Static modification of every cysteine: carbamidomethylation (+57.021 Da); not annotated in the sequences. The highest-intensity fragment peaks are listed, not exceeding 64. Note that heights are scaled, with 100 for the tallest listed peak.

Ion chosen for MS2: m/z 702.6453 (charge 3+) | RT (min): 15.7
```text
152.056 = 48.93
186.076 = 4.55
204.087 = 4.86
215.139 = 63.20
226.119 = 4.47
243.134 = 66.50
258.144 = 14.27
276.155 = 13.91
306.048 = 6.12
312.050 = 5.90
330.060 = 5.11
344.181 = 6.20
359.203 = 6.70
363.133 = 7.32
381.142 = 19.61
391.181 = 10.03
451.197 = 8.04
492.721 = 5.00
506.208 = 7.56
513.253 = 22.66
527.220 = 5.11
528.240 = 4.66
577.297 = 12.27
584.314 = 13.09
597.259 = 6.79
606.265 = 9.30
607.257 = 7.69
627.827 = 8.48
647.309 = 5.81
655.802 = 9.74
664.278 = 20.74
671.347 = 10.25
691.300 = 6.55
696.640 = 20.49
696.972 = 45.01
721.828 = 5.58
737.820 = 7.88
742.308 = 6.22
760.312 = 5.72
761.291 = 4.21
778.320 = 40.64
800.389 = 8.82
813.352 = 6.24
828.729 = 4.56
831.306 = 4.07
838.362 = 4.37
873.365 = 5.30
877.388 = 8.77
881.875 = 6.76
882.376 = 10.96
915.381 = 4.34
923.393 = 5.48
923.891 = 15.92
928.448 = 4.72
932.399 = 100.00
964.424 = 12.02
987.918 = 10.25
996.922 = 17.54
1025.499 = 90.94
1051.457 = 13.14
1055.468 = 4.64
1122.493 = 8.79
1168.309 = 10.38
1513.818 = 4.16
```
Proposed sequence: IETSSNHSQASSVNGTDDEK (0.99)
Modified residues: none | Formula: C82H132N26O39 | Monoisotopic mass: 2104.9145 Da | Precursor mass error: -0.2 ppm | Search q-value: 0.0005 | Neutral mass: 2104.914 Da | Order taken from the database: S5-N6, H7-Q9, E19-K20
Assigned peaks: y18++ (932.399); b2 (243.134); a2 (215.139); p-NH3+++ (696.972); y7 (778.320); y6 (664.278); p-H2O+++ (696.640); y19++ (996.922); y18-NH3++ (923.891); y2-H2O (258.144); y2 (276.155); y10 (1051.457); y9 (964.424); y17++ 13C (882.376); y19-H2O++ (987.918); y3 (391.181); b13-H2O++ (655.802); b12-H2O++ (606.265); y11 (1122.493); y8 (877.388); y14++ (737.820); y5 (607.257); y4 (506.208); y17++ (881.875); b3 (344.181); y7-H2O (760.312); b14++ (721.828); y18-H2O++ (923.393); y17-NH3++ (873.365); b9++ (492.721); b10++ (528.240); b10 (1055.468); y16++ (838.362); y7-NH3 (761.291)

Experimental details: Cleaved with trypsin. Acquired with HCD fragmentation.